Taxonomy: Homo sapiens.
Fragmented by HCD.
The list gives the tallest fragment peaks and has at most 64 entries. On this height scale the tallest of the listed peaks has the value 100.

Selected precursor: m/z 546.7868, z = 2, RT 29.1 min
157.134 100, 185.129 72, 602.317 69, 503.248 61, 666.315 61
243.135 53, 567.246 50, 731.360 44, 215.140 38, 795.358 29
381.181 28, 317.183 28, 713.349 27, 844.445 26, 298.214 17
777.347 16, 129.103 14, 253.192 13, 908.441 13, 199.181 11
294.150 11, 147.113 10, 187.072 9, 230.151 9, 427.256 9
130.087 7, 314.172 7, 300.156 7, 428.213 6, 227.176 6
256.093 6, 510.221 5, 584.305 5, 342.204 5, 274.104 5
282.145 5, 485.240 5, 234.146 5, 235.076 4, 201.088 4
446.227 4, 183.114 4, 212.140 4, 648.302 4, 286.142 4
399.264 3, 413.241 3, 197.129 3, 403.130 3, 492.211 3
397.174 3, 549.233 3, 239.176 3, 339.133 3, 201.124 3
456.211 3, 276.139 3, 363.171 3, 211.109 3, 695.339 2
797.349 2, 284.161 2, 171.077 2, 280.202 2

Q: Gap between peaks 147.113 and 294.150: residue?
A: They sit 147.037 apart, and that matches methionine (M) with oxidation (residue mass 147.035).

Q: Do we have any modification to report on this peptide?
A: Yes, the peptide is modified: oxidation on M9.

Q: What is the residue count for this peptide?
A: It contains 10 residues.

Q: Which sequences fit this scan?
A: ALIEVGESM[Oxidation]K, probability 99%

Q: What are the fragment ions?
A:
ion	m/z
a2	157.13
b2	185.13
y6-CH4SO	602.32
y5-CH4SO	503.25
y6	666.32
int IE	243.14
y5	567.25
y7-CH4SO	731.36
int IE-CO	215.14
y7	795.36
y3	381.18
y3-CH4SO	317.18
y8-CH4SO	844.45
b3	298.21
y7-H2O	777.35
y1-H2O	129.10
y8	908.44
int LI-CO	199.18
y2	294.15
y1	147.11
int GE	187.07
y2-CH4SO	230.15
b4	427.26
y1-NH3	130.09
int LI	227.18
int GES-H2O	256.09
y4	510.22
int IEV	342.20
int GES	274.10
int SM[Oxidation]	235.08
y4-CH4SO	446.23
y6-H2O	648.30
int EVG	286.14
a4	399.26
y4-H2O	492.21
y5-H2O	549.23
y2-H2O	276.14
y3-H2O	363.17
b3-H2O	280.20

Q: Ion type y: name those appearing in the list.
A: y1, y2, y3, y4, y5, y6, y7 and y8.